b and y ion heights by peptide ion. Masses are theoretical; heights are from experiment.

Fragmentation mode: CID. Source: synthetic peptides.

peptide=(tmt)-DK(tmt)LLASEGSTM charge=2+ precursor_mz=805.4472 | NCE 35
251.106	20	y2
338.138	30	y3
345.197	220	b1
500.334	370	b5++
524.202	20	y5
543.850	310	b6++
608.371	809	b7++
611.234	40	y6
636.882	649	b8++
680.398	999	b9++
682.271	40	y7
702.455	110	b2
730.922	559	b10++
795.355	30	y8
815.539	140	b3
928.623	340	b4
999.660	380	b5
1086.692	130	b6
1215.735	90	b7
1265.697	260	y10
1272.756	90	b8
1359.788	60	b9

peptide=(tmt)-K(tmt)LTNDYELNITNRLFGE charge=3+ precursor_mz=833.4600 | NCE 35
294.218	30	b1++
350.760	40	b2++
352.150	20	y3
401.284	50	b3++
458.305	80	b4++
515.818	939	b5++
587.428	50	b1
588.822	40	y10++
597.350	240	b6++
621.336	40	y5
653.344	70	y11++
661.871	999	b7++
700.512	30	b2
718.414	549	b8++
734.875	10	y12++
735.378	110	y6
775.435	869	b9++
792.389	60	y13++
801.560	120	b3
836.426	30	y7
882.501	90	b11++
915.603	20	b4
939.522	40	b12++
949.510	180	y8
1017.573	100	b13++
1030.630	80	b5
1063.553	280	y9
1074.115	220	b14++
1147.649	80	b15++
1176.637	240	y10
1193.693	20	b6
1305.680	60	y11
1322.736	70	b7
1435.820	20	b8
1468.743	180	y12
1583.770	20	y13
1697.813	10	y14

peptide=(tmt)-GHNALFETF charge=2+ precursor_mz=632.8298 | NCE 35
267.134	100	y2
305.169	200	b4++
361.711	260	b5++
396.177	40	y3
424.251	50	b2
435.245	270	b6++
499.766	979	b7++
538.294	50	b3
543.245	70	y4
550.290	999	b8++
609.331	170	b4
656.329	20	y5
722.415	490	b5
841.409	20	y7
869.483	310	b6
998.526	180	b7

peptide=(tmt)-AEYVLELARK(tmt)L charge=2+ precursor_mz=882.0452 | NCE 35
301.207	140	b1
415.295	30	y5++
430.250	390	b2
489.360	160	y2
536.358	50	y7++
585.892	40	y8++
593.313	470	b3
637.869	160	b9++
645.461	110	y3
667.424	450	y9++
692.382	569	b4
716.498	290	y4
731.945	50	y10++
805.466	490	b5
816.498	999	b10++
829.582	629	y5
934.508	549	b6
958.625	260	y6
1047.592	190	b7
1071.709	480	y7
1118.630	140	b8
1170.777	250	y8
1274.731	150	b9
1333.840	300	y9
1462.883	150	y10

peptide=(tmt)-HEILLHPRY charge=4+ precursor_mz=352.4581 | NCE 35
169.595	10	y2++
182.081	50	y1
184.118	190	b1++
218.121	380	y3++
229.131	20	y5+++
248.639	160	b2++
266.826	70	y6+++
286.651	170	y4++
305.182	160	b3++
324.866	779	b6+++
338.182	150	y2
343.193	170	y5++
347.534	20	y8+++
361.724	490	b4++
367.229	320	b1
399.735	500	y6++
409.250	90	b8+++
418.266	230	b5++
435.235	999	y3
456.277	170	y7++
486.795	100	b6++
496.272	100	b2
520.798	140	y8++
572.294	100	y4
609.356	70	b3
685.378	40	y5
722.440	160	b4
835.524	40	b5

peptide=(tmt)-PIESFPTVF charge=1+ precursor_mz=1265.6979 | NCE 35
440.307	90	b2
569.350	350	b3
656.382	430	b4
803.450	999	b5
900.503	70	b6
1001.551	280	b7
1100.619	919	b8

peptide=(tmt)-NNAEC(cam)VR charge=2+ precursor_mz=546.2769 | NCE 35
175.119	220	y1
274.187	40	y2
317.652	10	y5++
344.213	190	b1
434.218	599	y3
458.256	260	b2
529.293	490	b3
563.261	90	y4
634.298	210	y5
658.336	999	b4
748.341	240	y6
818.366	579	b5
917.435	410	b6

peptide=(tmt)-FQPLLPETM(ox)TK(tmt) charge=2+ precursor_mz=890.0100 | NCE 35
376.276	80	y1
377.239	270	b1
476.255	40	y6++
477.323	170	y2
505.297	729	b2
532.797	20	y7++
602.350	20	b3
624.359	20	y3
637.865	30	y9++
715.434	240	b4
725.406	130	y4
828.518	999	b5
854.449	10	y5
951.502	739	y6
1054.613	120	b7
1064.586	100	y7
1155.661	20	b8
1177.670	20	y8
1274.723	569	y9
1302.697	20	b9
1402.781	70	y10
1403.744	80	b10

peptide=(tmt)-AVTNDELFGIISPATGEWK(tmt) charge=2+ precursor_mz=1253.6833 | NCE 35
376.276	70	y1
400.276	50	b2
501.323	30	b3
562.355	230	y2
615.366	40	b4
691.398	30	y3
730.393	559	b5
748.419	190	y4
824.469	10	y13++
849.467	160	y5
859.436	420	b6
920.504	80	y6
972.520	470	b7
1003.525	20	y16++
1017.557	999	y7
1103.583	70	y18++
1104.589	979	y8
1119.588	739	b8
1176.610	450	b9
1217.673	689	y9
1289.694	699	b10
1330.757	100	y10
1387.778	500	y11
1402.778	629	b11
1489.810	330	b12
1534.847	280	y12
1586.863	10	b13
1647.931	100	y13
1657.900	50	b14
1758.948	50	b15
1776.973	250	y14
1815.969	20	b16
1892.000	30	y15
1945.012	70	b17

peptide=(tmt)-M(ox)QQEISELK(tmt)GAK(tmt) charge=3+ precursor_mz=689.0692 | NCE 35
376.276	330	y1
377.206	120	b1
431.300	350	y4++
447.313	110	y2
487.842	919	y5++
504.334	779	y3
505.264	280	b2
552.363	240	y6++
595.879	440	y7++
633.323	110	b3
652.421	999	y8++
716.942	280	y9++
762.365	260	b4
781.437	679	b9++
809.947	90	b10++
845.001	709	y11++
861.592	280	y4
875.449	90	b5
962.481	80	b6
974.676	80	y5
1091.524	170	b7
1103.719	30	y6
1190.751	60	y7
1204.608	30	b8
1303.835	20	y8
1688.995	20	y11

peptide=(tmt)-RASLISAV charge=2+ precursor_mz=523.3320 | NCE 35
189.123	60	y2
276.155	40	y3
329.216	100	b4++
385.758	240	b5++
386.271	180	b1
389.239	10	y4
429.274	609	b6++
457.308	30	b2
464.793	999	b7++
502.324	40	y5
544.340	20	b3
657.424	100	b4
770.509	330	b5
857.541	170	b6
928.578	100	b7